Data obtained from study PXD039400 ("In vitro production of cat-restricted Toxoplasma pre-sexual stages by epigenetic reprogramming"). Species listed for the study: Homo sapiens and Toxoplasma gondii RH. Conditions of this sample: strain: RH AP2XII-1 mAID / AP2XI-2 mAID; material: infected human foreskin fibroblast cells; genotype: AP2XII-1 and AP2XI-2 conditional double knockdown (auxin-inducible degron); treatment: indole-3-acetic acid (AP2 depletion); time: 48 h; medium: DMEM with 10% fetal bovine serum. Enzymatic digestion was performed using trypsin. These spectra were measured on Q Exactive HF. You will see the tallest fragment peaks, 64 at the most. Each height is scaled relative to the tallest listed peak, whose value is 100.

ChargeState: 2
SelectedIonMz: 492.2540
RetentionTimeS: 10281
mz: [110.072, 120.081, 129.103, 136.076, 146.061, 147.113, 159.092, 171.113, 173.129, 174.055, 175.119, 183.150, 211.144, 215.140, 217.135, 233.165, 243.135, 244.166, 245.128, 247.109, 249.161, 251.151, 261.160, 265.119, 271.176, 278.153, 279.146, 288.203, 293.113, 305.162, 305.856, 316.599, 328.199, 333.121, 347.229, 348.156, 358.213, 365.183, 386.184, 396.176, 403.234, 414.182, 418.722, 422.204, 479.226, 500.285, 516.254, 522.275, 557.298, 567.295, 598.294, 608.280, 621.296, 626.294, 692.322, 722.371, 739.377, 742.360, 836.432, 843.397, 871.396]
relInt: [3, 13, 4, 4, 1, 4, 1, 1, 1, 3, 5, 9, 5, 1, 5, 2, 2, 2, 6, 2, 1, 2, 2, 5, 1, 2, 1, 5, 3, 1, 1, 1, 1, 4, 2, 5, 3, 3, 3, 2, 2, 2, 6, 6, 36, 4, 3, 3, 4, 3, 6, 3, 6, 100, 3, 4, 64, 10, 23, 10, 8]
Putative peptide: FPLFGGW[+31.9898]K 0.90
Backbone bonds with an ion: 7 of 7 | Source protein: Dolichyl-diphosphooligosaccharide--protein glycosyltransferase subunit 1 (RPN1, P04843) | Position in protein: 320-327 | Measured neutral mass: 982.493 Da
Marked peaks:
- y5, 626.29
- y6, 739.38
- y4, 479.23
- y7, 836.43
- imm(F), 120.08
- int PL-28, 183.15
- b2, 245.13
- y3, 422.20
- y7(2+), 418.72
- a2, 217.14
- y2-17, 348.16
- int PL, 211.14
- y1-18, 129.10
- int GGW[+31.9898], 333.12
- y1, 147.11
- y2, 365.18
- b3, 358.21
- int LF-28, 233.17
- int LF, 261.16
- imm(W), 159.09